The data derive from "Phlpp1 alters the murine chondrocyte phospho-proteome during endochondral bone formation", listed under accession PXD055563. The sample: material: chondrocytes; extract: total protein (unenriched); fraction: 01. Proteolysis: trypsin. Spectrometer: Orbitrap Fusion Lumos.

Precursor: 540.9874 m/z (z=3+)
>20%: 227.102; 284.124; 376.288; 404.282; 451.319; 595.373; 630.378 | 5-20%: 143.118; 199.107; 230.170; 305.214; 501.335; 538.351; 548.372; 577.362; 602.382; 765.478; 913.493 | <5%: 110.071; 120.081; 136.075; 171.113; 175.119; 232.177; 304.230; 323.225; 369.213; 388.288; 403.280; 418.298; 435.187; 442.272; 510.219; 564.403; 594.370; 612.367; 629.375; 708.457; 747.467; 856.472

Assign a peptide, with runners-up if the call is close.
(+304.21)-VPEPEGLGSK(+304.21)
Match confidence: 99%

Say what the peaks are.
int. GL-CO (143.118) | int. GL (171.113) | int. PE-CO (199.107) | int. PE (227.102) | int. PEG (284.124) | cleaved tag (305.214) | a1+ (376.288) | b1+ (404.282) | y1+ (451.319) | b2+ (501.335) | int. PEPEG (510.219) | y2+ (538.351) | y3-H2O+ (577.362) | y3+ (595.373) | a3+ (602.382) | b3-H2O+ (612.367) | b3+ (630.378) | y4+ (708.457) | y5-H2O+ (747.467) | y5+ (765.478) | b5+ (856.472) | b6+ (913.493)

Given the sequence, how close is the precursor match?
A theoretical m/z of 540.9866 puts the error at +1.5 ppm.

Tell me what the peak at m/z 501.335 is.
m/z 501.335 is labelled b2+, which refers to the first 2 residues (VP), charge 1+.

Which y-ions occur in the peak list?
y1, y2, y3, y4 and y5.

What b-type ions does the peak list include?
b1, b2, b3, b5 and b6.